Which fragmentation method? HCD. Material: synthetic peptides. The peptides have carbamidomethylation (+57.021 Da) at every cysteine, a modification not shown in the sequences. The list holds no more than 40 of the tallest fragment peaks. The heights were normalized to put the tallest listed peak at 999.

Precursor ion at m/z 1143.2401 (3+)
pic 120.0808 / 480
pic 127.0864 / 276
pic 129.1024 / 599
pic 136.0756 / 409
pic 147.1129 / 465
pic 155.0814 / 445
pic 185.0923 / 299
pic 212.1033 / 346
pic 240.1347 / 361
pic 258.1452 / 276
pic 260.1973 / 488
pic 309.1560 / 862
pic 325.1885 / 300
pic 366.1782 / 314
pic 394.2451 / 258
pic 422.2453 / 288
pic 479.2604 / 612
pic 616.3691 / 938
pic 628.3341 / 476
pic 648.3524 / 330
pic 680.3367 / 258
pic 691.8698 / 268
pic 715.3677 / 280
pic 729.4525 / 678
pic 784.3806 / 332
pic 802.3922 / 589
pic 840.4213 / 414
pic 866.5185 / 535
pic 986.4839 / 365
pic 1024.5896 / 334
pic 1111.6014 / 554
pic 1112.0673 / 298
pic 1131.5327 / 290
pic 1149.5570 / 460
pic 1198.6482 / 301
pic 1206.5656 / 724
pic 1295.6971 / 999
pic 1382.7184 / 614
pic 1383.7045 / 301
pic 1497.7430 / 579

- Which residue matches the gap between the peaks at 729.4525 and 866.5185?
  Observed difference: 137.0660. Matching residue: histidine (H). Residue mass: 137.0589.

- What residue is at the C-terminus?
  Lysine, i.e. K.

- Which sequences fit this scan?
  KEELGASSPSYGPPNLGFVDSPSSGTHLGGLELK (prob. 0.99)

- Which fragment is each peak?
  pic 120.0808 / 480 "Imm-F"
pic 127.0864 / 276 "internal GP-CO"
pic 129.1024 / 599 "y1-H2O"
pic 136.0756 / 409 "Imm-Y"
pic 147.1129 / 465 "y1"
pic 155.0814 / 445 "internal GP"
pic 185.0923 / 299 "b3-H2O^2"
pic 212.1033 / 346 "internal PN"
pic 240.1347 / 361 "b2-H2O"
pic 258.1452 / 276 "b2"
pic 260.1973 / 488 "y2"
pic 309.1560 / 862 "internal PPN"
pic 325.1885 / 300 "internal PNL"
pic 366.1782 / 314 "internal GPPN"
pic 394.2451 / 258 "unassigned"
pic 422.2453 / 288 "unassigned"
pic 479.2604 / 612 "internal PPNLG"
pic 616.3691 / 938 "y6"
pic 628.3341 / 476 "b6"
pic 648.3524 / 330 "y13^2"
pic 680.3367 / 258 "unassigned"
pic 691.8698 / 268 "y14^2"
pic 715.3677 / 280 "b7"
pic 729.4525 / 678 "y7"
pic 784.3806 / 332 "b8-H2O"
pic 802.3922 / 589 "b8"
pic 840.4213 / 414 "unassigned"
pic 866.5185 / 535 "y8"
pic 986.4839 / 365 "b10"
pic 1024.5896 / 334 "y10"
pic 1111.6014 / 554 "y11"
pic 1112.0673 / 298 "unassigned"
pic 1131.5327 / 290 "b11-H2O"
pic 1149.5570 / 460 "b11"
pic 1198.6482 / 301 "y12"
pic 1206.5656 / 724 "b12"
pic 1295.6971 / 999 "y13"
pic 1382.7184 / 614 "y14"
pic 1383.7045 / 301 "unassigned"
pic 1497.7430 / 579 "y15"